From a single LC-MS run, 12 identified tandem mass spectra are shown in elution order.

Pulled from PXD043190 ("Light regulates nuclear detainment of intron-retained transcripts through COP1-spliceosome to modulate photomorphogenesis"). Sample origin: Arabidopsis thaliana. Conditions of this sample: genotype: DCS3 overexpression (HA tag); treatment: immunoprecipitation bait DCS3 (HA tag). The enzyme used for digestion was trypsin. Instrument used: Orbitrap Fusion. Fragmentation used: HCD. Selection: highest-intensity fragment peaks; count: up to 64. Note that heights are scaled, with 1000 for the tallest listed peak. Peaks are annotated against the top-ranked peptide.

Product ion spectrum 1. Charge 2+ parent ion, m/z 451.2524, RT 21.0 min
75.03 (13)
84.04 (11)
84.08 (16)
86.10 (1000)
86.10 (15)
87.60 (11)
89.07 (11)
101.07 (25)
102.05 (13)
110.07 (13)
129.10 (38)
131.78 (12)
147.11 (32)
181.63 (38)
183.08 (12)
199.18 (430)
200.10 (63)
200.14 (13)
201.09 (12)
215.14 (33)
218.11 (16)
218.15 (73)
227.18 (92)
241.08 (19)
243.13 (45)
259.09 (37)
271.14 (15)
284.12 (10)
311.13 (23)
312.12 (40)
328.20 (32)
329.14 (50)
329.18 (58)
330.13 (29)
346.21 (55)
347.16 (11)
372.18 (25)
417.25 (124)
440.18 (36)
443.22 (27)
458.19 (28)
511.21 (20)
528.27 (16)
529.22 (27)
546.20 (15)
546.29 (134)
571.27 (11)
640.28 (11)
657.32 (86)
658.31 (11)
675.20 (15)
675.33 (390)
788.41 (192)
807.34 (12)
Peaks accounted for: 147.11 = y1 +K, 218.15 = y2 +A, 346.21 = y3 +Q, 417.25 = y4 +A, 546.29 = y5 +E, 675.33 = y6 +E, 788.41 = y7 +L, 227.18 = b2 +IL, 129.10 = y1-H2O, 200.14 = y2-H2O, 328.20 = y3-H2O, 329.18 = y3-NH3, 528.27 = y5-H2O, 657.32 = y6-H2O, 658.31 = y6-NH3, 199.18 = a2, 183.08 = internal-EA-H2O, 200.10 = internal-AQ, 201.09 = internal-EA, 215.14 = internal-LE-CO, 241.08 = internal-EE-H2O, 243.13 = internal-LE, 259.09 = internal-EE, 271.14 = internal-AQA, 311.13 = internal-EAQ-H2O, 312.12 = internal-EEA-H2O, 329.14 = internal-EAQ, 330.13 = internal-EEA, 372.18 = internal-LEE, 443.22 = internal-LEEA, 458.19 = internal-EEAQ, 84.04 = immonium E-H2O, 84.08 = immonium K-NH3, 86.10 = immonium L/I, 101.07 = immonium Q, 102.05 = immonium E
Best candidate: ILEEAQAK (prob. 0.99)

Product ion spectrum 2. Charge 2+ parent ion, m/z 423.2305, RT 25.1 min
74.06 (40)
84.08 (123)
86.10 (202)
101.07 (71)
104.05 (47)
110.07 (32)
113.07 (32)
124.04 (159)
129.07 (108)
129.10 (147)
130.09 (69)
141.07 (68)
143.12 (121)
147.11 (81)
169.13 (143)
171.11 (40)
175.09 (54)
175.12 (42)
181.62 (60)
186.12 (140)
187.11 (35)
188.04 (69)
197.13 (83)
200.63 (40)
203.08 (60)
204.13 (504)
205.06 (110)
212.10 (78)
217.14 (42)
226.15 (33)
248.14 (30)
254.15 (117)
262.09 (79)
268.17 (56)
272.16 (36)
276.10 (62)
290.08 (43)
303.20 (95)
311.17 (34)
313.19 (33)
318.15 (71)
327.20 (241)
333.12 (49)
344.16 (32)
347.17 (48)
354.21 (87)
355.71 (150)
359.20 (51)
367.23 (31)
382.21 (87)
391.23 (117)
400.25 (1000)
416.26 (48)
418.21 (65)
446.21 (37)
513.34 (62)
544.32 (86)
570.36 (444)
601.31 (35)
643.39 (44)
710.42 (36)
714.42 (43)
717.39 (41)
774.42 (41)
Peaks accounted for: 147.11 = y1 +K, 204.13 = y2 +G, 303.20 = y3 +V, 400.25 = y4 +P, 200.63 = y4 2+, 513.34 = y5 +L, 570.36 = y6 +G, 717.39 = y7 +M[Oxidation], 359.20 = y7 2+, 774.42 = y8 +G, 129.07 = b2 +AG, 276.10 = b3 +M[Oxidation], 333.12 = b4 +G, 446.21 = b5 +L, 129.10 = y1-H2O, 130.09 = y1-NH3, 186.12 = y2-H2O, 187.11 = y2-NH3, 327.20 = y7-CH4SO 2+, 710.42 = y8-CH4SO, 212.10 = b3-CH4SO, 382.21 = b5-CH4SO, 101.07 = a2, 418.21 = a5, 391.23 = prec-CH4SO 2+, 143.12 = internal-GL-CO, 169.13 = internal-PV-CO, 171.11 = internal-GL, 197.13 = internal-PV, 205.06 = internal-GM[Oxidation], 254.15 = internal-PVG, 262.09 = internal-GM[Oxidation]G, 268.17 = internal-GLP, 318.15 = internal-M[Oxidation]GL, 367.23 = internal-GLPV, 84.08 = immonium K-NH3, 86.10 = immonium L/I, 104.05 = immonium M
Best candidate: AGM[Oxidation]GLPVGK (prob. 0.99)

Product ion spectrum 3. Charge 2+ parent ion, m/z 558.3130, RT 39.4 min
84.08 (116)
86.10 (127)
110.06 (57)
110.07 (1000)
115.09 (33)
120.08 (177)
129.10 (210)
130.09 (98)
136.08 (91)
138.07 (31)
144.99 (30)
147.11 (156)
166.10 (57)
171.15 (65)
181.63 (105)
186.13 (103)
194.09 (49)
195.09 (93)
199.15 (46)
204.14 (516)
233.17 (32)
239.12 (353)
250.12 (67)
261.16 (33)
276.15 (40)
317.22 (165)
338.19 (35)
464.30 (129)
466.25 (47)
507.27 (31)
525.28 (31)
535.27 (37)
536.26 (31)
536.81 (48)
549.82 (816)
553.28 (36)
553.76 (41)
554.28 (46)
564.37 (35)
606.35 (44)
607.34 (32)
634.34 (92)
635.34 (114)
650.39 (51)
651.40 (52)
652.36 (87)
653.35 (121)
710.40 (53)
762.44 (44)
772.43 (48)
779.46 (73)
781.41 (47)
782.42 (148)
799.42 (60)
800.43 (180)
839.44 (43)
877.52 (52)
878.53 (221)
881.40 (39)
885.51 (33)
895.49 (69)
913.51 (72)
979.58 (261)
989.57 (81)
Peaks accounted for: 147.11 = y1 +K, 204.14 = y2 +G, 317.22 = y3 +L, 464.30 = y4 +F, 650.39 = y6 +SV, 877.52 = y8 +VQ, 239.12 = b2 +HT, 338.19 = b3 +V, 466.25 = b4 +Q, 553.28 = b5 +S, 652.36 = b6 +V, 799.42 = b7 +F, 129.10 = y1-H2O, 130.09 = y1-NH3, 186.13 = y2-H2O, 535.27 = b5-H2O, 536.26 = b5-NH3, 634.34 = b6-H2O, 781.41 = b7-H2O, 895.49 = b8-NH3, 84.08 = immonium K-NH3, 86.10 = immonium L/I, 110.07 = immonium H, 120.08 = immonium F
Best candidate: HTVQSVFLGK (prob. 0.99)

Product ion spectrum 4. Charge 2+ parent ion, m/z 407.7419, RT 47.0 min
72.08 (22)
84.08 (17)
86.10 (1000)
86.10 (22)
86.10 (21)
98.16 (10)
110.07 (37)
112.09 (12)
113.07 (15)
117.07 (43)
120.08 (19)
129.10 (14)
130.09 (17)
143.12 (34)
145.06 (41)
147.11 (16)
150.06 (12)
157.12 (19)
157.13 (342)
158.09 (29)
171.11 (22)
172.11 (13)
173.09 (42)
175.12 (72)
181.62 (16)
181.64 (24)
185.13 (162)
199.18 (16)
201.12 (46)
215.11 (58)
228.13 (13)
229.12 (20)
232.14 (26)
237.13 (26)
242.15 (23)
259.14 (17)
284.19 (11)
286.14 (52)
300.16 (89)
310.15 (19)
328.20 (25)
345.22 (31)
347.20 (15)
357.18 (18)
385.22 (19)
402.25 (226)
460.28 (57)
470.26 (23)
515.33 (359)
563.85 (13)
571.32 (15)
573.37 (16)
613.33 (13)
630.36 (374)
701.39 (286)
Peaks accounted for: 175.12 = y1 +R, 232.14 = y2 +G, 345.22 = y3 +L, 402.25 = y4 +G, 515.33 = y5 +L, 701.39 = y7 +AD, 185.13 = b2 +IA, 300.16 = b3 +D, 470.26 = b5 +LG, 158.09 = y1-NH3, 215.11 = y2-NH3, 328.20 = y3-NH3, 385.22 = y4-NH3, 613.33 = y6-NH3, 157.13 = a2, 143.12 = internal-LG-CO, 171.11 = internal-LG, 201.12 = internal-DL-CO, 228.13 = internal-GLG, 229.12 = internal-DL, 284.19 = internal-LGL, 286.14 = internal-DLG, 357.18 = internal-ADLG, 86.10 = immonium L/I, 112.09 = immonium R-NH3
Best candidate: IADLGLGR (prob. 0.99)

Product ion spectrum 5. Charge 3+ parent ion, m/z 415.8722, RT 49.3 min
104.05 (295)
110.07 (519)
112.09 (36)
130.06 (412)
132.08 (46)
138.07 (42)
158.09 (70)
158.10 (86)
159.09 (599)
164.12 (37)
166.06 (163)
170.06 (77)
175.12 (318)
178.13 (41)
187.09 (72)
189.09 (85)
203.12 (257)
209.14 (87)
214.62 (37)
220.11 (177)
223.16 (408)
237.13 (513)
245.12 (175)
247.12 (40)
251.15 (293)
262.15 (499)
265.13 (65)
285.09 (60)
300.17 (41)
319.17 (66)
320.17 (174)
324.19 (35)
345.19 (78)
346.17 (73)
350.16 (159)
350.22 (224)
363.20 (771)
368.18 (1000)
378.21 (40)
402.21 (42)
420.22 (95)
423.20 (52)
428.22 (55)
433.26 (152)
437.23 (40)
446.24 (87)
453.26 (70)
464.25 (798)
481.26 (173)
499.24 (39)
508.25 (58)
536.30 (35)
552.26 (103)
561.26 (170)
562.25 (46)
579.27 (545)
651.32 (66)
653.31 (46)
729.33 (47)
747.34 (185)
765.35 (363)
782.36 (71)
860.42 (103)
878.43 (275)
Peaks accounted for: 175.12 = y1 +R, 262.15 = y2 +S, 363.20 = y3 +T, 464.25 = y4 +T, 579.27 = y5 +D, 765.35 = y6 +W, 878.43 = y7 +I, 508.25 = y8 2+ +H, 368.18 = b3 +MVH, 481.26 = b4 +I, 782.36 = b6 +WD, 158.09 = y1-NH3, 245.12 = y2-NH3, 345.19 = y3-H2O, 346.17 = y3-NH3, 446.24 = y4-H2O, 561.26 = y5-H2O, 562.25 = y5-NH3, 747.34 = y6-H2O, 860.42 = y7-H2O, 499.24 = y8-H2O 2+, 350.16 = b3-H2O, 203.12 = a2, 453.26 = a4, 189.09 = internal-TS, 209.14 = internal-VH-CO, 223.16 = internal-HI-CO, 237.13 = internal-VH, 251.15 = internal-HI, 300.17 = internal-IW, 350.22 = internal-VHI, 437.23 = internal-HIW, 536.30 = internal-VHIW, 552.26 = internal-HIWD, 104.05 = immonium M, 110.07 = immonium H, 112.09 = immonium R-NH3, 159.09 = immonium W
Best candidate: MVHIWDTTSR (prob. 0.99)

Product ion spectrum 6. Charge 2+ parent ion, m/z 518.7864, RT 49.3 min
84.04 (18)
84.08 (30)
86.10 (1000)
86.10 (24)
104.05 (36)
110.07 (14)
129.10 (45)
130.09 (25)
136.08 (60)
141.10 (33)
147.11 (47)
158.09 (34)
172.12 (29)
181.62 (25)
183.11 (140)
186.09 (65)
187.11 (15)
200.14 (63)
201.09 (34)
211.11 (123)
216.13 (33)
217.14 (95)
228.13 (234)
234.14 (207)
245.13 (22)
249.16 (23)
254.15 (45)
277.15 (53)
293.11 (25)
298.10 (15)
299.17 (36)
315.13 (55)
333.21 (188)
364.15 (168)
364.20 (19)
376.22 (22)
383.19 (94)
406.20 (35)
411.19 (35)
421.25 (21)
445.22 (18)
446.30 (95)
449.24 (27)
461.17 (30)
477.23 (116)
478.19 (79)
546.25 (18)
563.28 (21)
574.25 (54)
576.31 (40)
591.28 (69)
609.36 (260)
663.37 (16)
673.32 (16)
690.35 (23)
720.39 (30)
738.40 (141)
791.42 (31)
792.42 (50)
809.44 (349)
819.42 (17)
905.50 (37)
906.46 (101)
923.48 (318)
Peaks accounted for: 147.11 = y1 +K, 234.14 = y2 +S, 333.21 = y3 +V, 446.30 = y4 +L, 609.36 = y5 +Y, 738.40 = y6 +E, 809.44 = y7 +A, 923.48 = y8 +N, 228.13 = b2 +IN, 299.17 = b3 +A, 591.28 = b5 +EY, 129.10 = y1-H2O, 130.09 = y1-NH3, 216.13 = y2-H2O, 720.39 = y6-H2O, 792.42 = y7-NH3, 906.46 = y8-NH3, 211.11 = b2-NH3, 411.19 = b4-NH3, 574.25 = b5-NH3, 200.14 = a2, 563.28 = a5, 158.09 = internal-NA-CO, 186.09 = internal-NA, 187.11 = internal-VS, 201.09 = internal-AE, 249.16 = internal-YL-CO, 277.15 = internal-YL, 293.11 = internal-EY, 315.13 = internal-NAE, 364.15 = internal-AEY, 376.22 = internal-YLV, 406.20 = internal-EYL, 477.23 = internal-AEYL, 478.19 = internal-NAEY, 84.04 = immonium E-H2O, 84.08 = immonium K-NH3, 86.10 = immonium L/I, 136.08 = immonium Y
Best candidate: INAEYLVSK (prob. 0.99)

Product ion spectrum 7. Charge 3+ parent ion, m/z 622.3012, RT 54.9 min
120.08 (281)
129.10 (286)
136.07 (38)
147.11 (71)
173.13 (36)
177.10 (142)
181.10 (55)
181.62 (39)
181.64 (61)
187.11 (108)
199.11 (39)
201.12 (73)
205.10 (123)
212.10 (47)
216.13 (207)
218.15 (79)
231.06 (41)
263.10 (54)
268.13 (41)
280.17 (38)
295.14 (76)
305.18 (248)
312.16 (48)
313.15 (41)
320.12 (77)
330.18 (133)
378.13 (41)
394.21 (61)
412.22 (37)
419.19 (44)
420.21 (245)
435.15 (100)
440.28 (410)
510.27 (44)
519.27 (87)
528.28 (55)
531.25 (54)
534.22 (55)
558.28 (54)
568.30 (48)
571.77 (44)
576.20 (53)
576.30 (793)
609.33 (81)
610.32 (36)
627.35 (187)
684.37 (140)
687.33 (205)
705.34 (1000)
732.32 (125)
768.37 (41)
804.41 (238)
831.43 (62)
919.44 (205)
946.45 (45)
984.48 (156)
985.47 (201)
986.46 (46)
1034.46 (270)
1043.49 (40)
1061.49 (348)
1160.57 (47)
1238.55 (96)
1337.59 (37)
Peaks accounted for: 147.11 = y1 +K, 218.15 = y2 +A, 305.18 = y3 +S, 420.21 = y4 +D, 519.27 = y5 +V, 576.30 = y6 +G, 705.34 = y7 +E, 804.41 = y8 +V, 919.44 = y9 +D, 1034.46 = y10 +D, 1238.55 = y12 +GF, 768.37 = y15 2+ +PTV, 216.13 = b2 +SK, 330.18 = b3 +N, 528.28 = b5 +PT, 627.35 = b6 +V, 684.37 = b7 +G, 831.43 = b8 +F, 946.45 = b9 +D, 1061.49 = b10 +D, 531.25 = b10 2+, 1160.57 = b11 +V, 129.10 = y1-H2O, 201.12 = y2-NH3, 558.28 = y6-H2O, 687.33 = y7-H2O, 199.11 = b2-NH3, 312.16 = b3-H2O, 313.15 = b3-NH3, 510.27 = b5-H2O, 609.33 = b6-H2O, 610.32 = b6-NH3, 1043.49 = b10-H2O, 571.77 = b11-H2O 2+, 177.10 = internal-GF-CO, 205.10 = internal-GF, 212.10 = internal-NP, 231.06 = internal-DD, 263.10 = internal-FD, 320.12 = internal-GFD, 412.22 = internal-NPTV, 419.19 = internal-VGFD, 435.15 = internal-GFDD, 120.08 = immonium F
Best candidate: SKNPTVGFDDVEGVDSAK (prob. 0.99)

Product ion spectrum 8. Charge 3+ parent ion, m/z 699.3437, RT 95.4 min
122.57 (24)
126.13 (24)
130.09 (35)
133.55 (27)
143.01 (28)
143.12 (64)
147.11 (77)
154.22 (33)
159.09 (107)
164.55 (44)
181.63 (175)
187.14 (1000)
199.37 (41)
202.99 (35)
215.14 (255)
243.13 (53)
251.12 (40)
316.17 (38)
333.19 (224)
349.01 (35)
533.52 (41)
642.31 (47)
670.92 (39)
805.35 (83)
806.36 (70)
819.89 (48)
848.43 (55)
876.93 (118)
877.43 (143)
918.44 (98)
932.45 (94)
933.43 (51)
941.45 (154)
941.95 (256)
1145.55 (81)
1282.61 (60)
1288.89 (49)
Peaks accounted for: 147.11 = y1 +K, 333.19 = y2 +W, 805.35 = y6, 918.44 = y7 +I, 1145.55 = y9 +NI, 1282.61 = y10 +H, 819.89 = y13 2+ +WGL, 848.43 = y14 2+ +G, 876.93 = y15 2+ +G, 941.45 = y16 2+ +E, 215.14 = b2 +TL, 130.09 = y1-NH3, 316.17 = y2-NH3, 932.45 = y16-H2O 2+, 187.14 = a2, 243.13 = internal-LE, 159.09 = immonium W, 877.43 = y15 2+ 13C, 941.95 = y16 2+ 13C
Best candidate: TLEGGWGLHNIINENDWK (prob. 0.99)

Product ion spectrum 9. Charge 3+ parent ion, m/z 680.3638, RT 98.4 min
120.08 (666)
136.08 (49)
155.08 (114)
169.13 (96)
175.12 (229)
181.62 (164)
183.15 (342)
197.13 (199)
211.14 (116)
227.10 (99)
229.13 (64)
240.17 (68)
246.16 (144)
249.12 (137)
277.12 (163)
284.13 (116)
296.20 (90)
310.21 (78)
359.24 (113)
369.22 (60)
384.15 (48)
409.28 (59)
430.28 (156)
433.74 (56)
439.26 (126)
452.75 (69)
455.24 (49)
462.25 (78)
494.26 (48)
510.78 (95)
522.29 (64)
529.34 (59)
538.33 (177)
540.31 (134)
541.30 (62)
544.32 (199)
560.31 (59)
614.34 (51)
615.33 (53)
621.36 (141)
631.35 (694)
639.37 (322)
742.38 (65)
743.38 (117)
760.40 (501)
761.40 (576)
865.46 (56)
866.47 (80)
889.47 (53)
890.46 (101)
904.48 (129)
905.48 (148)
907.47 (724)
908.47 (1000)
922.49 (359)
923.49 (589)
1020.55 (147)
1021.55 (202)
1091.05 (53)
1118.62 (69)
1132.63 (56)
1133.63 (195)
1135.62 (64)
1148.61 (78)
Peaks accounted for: 175.12 = y1 +R, 246.16 = y2 +A, 359.24 = y3 +I, 430.28 = y4 +A, 544.32 = y5 +N, 631.35 = y6 +S, 760.40 = y7 +E, 907.47 = y8 +F, 1020.55 = y9 +I, 510.78 = y9 2+, 197.13 = b2 +VP, 296.20 = b3 +V, 409.28 = b4 +L, 538.33 = b5 +E, 639.37 = b6 +T, 865.46 = b8 +PE, 922.49 = b9 +G, 1132.63 = b11 +PI, 229.13 = y2-NH3, 742.38 = y7-H2O, 621.36 = b6-H2O, 904.48 = b9-H2O, 169.13 = a2, 155.08 = internal-GP, 183.15 = internal-PI-CO, 211.14 = internal-PI, 227.10 = internal-PE, 249.12 = internal-FE-CO, 277.12 = internal-FE, 284.13 = internal-PEG, 310.21 = internal-PVL, 439.26 = internal-PVLE, 494.26 = internal-PEGPI, 120.08 = immonium F
Best candidate: VPVLETPEGPIFESNAIAR (prob. 0.99)

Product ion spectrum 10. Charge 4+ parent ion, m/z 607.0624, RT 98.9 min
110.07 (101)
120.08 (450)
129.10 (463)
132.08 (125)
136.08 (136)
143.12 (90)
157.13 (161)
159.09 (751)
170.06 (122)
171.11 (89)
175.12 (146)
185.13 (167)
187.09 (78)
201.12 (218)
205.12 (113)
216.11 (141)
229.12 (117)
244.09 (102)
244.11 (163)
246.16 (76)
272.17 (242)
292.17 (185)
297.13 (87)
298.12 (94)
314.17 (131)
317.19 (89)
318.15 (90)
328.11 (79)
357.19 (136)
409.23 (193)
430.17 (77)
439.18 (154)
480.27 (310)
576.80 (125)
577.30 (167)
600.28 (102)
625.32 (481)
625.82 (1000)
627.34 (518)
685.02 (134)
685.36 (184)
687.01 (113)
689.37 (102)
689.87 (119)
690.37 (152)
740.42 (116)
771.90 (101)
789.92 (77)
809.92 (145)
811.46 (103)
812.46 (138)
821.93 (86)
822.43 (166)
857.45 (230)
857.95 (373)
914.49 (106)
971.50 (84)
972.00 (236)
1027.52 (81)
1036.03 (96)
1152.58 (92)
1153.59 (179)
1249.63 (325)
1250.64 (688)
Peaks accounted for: 175.12 = y1 +R, 272.17 = y2 +P, 409.23 = y3 +H, 205.12 = y3 2+, 480.27 = y4 +A, 627.34 = y5 +F, 314.17 = y5 2+, 740.42 = y6 +L, 811.46 = y7 +A, 1152.58 = y10 +PED, 576.80 = y10 2+, 1249.63 = y11 +P, 625.32 = y11 2+, 689.37 = y12 2+ +K, 171.11 = b2 +LG, 600.28 = b5 +WQD, 143.12 = a2, 430.17 = internal-WQD, 439.18 = internal-PPED, 110.07 = immonium H, 120.08 = immonium F, 136.08 = immonium Y, 159.09 = immonium W, 577.30 = y10 2+ 13C, 689.87 = y12 2+ 13C, 690.37 = y12 2+ 13C2
Best candidate: LGWQDIATYKPPEDALFAHPR (prob. 0.99)

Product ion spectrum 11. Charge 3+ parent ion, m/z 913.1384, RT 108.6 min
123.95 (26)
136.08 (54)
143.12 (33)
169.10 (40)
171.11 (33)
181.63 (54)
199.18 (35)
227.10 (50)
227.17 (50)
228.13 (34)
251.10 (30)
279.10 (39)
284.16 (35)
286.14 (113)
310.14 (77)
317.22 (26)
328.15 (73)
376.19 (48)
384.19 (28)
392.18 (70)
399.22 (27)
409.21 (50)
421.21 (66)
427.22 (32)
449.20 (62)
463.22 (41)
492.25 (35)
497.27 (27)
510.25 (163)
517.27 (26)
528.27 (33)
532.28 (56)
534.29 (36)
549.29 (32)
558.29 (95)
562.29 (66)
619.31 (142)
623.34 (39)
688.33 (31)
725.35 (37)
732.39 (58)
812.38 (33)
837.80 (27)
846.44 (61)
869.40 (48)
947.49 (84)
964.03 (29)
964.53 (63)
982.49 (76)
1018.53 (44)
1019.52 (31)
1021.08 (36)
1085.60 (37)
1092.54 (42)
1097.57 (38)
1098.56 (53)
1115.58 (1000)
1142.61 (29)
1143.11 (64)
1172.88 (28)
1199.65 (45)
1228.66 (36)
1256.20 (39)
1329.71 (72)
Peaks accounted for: 376.19 = y4, 532.28 = y6 +GV, 619.31 = y7 +S, 732.39 = y8 +L, 846.44 = y9 +N, 947.49 = y10 +T, 1018.53 = y11 +A, 1115.58 = y12 +P, 558.29 = y12 2+, 1228.66 = y13 +I, 1329.71 = y14 +T, 171.11 = b2 +AV, 286.14 = b3 +D, 449.20 = b4 +Y, 562.29 = b5 +L, 725.35 = b6 +Y, 812.38 = b7 +S, 869.40 = b8 +G, 982.49 = b9 +I, 1097.57 = y12-H2O, 1098.56 = y12-NH3, 549.29 = y12-H2O 2+, 143.12 = a2, 421.21 = a4, 534.29 = a5, 169.10 = internal-PA, 227.10 = internal-PE, 228.13 = internal-NL, 251.10 = internal-YS, 279.10 = internal-DY, 310.14 = internal-PET-H2O, 328.15 = internal-PET, 384.19 = internal-PATN, 392.18 = internal-DYL, 427.22 = internal-PETV, 497.27 = internal-PATNL, 528.27 = internal-PETVT, 136.08 = immonium Y
Best candidate: AVDYLYSGIPETVTIPATNLSGVGSGR (prob. 0.99)

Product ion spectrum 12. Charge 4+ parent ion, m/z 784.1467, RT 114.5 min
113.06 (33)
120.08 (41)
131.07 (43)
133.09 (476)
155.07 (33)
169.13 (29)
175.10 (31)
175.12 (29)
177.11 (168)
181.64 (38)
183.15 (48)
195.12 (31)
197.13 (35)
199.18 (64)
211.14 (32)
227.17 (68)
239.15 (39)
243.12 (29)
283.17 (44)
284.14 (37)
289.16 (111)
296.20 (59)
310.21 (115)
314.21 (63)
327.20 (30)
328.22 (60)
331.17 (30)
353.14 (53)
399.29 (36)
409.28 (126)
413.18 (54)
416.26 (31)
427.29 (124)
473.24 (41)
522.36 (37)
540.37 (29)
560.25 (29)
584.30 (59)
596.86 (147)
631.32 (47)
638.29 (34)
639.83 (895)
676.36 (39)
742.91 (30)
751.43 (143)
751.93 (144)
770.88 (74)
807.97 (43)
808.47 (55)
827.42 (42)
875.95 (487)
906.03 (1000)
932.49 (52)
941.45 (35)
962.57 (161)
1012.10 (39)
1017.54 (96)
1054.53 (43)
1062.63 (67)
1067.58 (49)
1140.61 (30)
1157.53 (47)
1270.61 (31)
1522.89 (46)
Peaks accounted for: 175.12 = y1 +R, 676.36 = y6, 639.83 = y11 2+, 770.88 = y13 2+ +FD, 827.42 = y14 2+ +L, 875.95 = y15 2+ +P, 584.30 = y15 3+, 932.49 = y16 2+ +L, 1017.54 = y18 2+ +GL, 1140.61 = y20 2+ +FV, 1157.53 = b11, 1270.61 = b12 +L, 631.32 = y11-NH3 2+, 353.14 = b4-H2O, 413.18 = internal-PWE, 473.24 = internal-PLFD, 560.25 = internal-PWEF, 638.29 = internal-PGAPWE, 120.08 = immonium F
Best candidate: ESPGAPWEFVGLLPLFDPPRHDSAETIR (prob. 0.90)